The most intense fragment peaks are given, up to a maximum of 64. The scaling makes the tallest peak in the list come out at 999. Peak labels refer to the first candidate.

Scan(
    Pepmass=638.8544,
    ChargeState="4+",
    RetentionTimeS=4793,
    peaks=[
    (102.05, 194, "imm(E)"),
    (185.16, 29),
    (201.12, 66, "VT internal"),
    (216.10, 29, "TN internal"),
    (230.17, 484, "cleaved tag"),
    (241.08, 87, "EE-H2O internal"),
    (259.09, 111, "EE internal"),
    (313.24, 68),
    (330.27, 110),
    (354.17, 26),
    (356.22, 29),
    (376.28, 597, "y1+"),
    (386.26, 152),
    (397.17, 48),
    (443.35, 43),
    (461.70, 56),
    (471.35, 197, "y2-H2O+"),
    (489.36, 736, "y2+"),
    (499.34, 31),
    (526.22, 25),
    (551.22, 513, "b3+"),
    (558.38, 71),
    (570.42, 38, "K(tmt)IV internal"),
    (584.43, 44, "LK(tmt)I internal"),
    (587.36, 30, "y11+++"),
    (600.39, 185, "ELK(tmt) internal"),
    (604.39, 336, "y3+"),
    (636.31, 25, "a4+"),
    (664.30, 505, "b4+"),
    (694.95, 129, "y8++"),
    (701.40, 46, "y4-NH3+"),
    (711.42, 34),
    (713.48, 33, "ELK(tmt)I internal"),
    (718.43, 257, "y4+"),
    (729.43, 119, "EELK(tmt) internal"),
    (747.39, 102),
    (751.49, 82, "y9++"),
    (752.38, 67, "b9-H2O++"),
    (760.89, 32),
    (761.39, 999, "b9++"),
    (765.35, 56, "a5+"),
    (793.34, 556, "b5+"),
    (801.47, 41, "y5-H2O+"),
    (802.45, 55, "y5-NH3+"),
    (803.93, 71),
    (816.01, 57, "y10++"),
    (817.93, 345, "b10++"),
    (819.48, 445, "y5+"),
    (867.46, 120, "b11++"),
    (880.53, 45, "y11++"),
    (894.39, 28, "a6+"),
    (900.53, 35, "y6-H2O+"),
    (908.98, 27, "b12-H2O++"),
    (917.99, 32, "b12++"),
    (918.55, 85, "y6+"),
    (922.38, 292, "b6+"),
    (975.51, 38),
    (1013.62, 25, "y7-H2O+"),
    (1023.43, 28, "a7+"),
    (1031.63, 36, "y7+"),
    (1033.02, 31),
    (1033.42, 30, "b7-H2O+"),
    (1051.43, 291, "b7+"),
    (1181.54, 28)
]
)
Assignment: (tmt)-C(mmts)GDLEEELK(tmt)IVTNN(deam)LK(tmt)
Chance of being right: 99%
PTMs: a TMT 6/10/11-plex tag on the N-terminus, methylthio (MMTS) blocking on C1, a TMT 6/10/11-plex tag on K9, deamidation on N14 and a TMT 6/10/11-plex tag on K16
Calculated mass: 2551.3846 Da
Matched intensity: 89%
Source protein: Tropomyosin beta chain (Tpm2, P58774)
Position in protein: 190-205
Organism: Mus musculus

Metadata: In terms of species, the sample is from Mus musculus. Experimental condition: strain: C57BL/6J; material: quadriceps muscle; extract: TiO2 phosphopeptide enrichment (acetyl-lysine flow-through); sex: male; mixed groups: young, aged, aged + Corylin, pooled reference. enzyme=trypsin. Analysis was carried out on Orbitrap Fusion Lumos.